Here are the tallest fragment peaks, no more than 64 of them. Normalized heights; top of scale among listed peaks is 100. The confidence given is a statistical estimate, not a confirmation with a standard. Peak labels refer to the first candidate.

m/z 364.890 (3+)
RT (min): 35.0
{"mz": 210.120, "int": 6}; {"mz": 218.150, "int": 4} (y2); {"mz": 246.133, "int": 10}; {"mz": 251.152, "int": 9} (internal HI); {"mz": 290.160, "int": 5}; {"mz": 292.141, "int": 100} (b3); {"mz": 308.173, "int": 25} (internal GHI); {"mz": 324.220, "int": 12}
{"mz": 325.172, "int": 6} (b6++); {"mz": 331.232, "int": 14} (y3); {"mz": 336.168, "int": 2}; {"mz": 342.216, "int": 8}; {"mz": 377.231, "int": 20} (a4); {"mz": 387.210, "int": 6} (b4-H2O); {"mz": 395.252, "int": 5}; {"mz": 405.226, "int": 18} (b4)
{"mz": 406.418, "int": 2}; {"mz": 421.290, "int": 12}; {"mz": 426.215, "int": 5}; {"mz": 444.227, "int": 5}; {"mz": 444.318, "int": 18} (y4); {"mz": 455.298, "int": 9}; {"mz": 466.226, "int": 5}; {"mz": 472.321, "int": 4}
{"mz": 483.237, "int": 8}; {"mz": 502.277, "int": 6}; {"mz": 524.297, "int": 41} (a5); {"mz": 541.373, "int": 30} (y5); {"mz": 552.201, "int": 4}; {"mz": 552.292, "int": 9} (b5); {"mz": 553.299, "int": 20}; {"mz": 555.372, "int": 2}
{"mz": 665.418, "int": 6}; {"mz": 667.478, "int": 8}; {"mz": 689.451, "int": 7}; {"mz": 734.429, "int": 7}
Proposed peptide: PGHIFPLIAK
Estimated confidence: 0.90
Modifications: none
Formula: C54H85N13O11
Matched intensity: 66%
Cleavages seen: 6 of 9
Neutral mass: 1091.648 Da
Stretches of unproven order: P1-H3, A9-K10

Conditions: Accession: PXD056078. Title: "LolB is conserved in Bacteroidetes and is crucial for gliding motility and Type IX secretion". Origin (species): Flavobacterium johnsoniae. Enzyme used for proteolysis: trypsin. Spectra from timsTOF Pro.